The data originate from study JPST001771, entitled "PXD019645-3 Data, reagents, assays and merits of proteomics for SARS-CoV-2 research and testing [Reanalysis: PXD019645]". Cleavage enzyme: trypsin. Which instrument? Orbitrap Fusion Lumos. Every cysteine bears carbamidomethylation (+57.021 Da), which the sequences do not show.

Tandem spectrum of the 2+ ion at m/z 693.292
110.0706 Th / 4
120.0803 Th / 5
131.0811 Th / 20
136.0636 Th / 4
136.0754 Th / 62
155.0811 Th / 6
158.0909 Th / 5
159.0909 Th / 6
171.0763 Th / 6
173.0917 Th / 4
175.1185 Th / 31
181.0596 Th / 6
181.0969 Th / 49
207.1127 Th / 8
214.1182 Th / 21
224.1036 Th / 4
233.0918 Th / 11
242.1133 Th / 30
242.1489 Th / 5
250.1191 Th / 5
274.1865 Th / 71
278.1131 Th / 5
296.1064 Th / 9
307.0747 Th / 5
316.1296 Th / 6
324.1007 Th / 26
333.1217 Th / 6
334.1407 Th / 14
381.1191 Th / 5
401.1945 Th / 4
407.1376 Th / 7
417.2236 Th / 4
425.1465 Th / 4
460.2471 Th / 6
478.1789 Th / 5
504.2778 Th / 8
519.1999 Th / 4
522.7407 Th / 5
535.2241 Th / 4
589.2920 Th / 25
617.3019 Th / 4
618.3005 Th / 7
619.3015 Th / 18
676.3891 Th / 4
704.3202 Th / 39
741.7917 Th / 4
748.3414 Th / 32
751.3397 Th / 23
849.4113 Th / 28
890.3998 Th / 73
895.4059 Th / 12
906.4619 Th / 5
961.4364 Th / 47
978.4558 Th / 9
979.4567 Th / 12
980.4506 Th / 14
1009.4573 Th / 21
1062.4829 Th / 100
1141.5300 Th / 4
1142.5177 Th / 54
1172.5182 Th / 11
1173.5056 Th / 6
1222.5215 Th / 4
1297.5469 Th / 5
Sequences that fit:
1. YCTAWDEADVR, probability 0.99
Modified residues: only the fixed ones
Bond coverage: 9 of 10
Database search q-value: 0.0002
Measured neutral mass: 1384.569 Da
Residues the ladder does not order: A8-D9
Fragment annotation: 136.0754 Imm-Y; 155.0811 TA-H2O internal; 158.0909 y1-NH3; 159.0909 Imm-W; 173.0917 TA internal; 175.1185 y1; 274.1865 y2; 296.1064 a2; 324.1007 b2; 333.1217 CTA internal; 407.1376 b3-H2O; 425.1465 b3; 460.2471 y4; 478.1789 b4-H2O; 519.1999 CTAW internal; 522.7407 y9-H2O²⁺; 589.2920 y5; 704.3202 y6; 890.3998 y7; 961.4364 y8; 1062.4829 y9; 1222.5215 y10